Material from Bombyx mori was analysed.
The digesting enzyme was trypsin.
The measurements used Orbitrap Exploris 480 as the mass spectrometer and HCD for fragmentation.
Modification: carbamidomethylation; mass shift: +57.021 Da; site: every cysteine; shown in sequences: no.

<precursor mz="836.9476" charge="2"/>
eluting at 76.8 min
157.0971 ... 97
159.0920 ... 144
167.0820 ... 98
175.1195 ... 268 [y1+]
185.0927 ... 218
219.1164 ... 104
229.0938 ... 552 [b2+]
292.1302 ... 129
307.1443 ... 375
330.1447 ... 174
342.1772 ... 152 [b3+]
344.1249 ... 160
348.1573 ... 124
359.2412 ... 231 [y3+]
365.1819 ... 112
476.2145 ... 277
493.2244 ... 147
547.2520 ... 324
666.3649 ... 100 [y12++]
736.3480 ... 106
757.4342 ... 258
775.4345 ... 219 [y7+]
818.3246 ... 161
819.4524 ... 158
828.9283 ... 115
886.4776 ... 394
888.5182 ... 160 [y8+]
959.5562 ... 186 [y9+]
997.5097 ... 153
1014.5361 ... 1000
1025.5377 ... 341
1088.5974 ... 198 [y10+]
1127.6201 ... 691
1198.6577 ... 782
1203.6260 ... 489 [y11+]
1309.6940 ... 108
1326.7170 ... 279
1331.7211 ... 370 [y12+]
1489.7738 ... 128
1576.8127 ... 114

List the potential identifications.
{"NNIKDEAITTVDALR": "99%"}

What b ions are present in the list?
b2 and b3.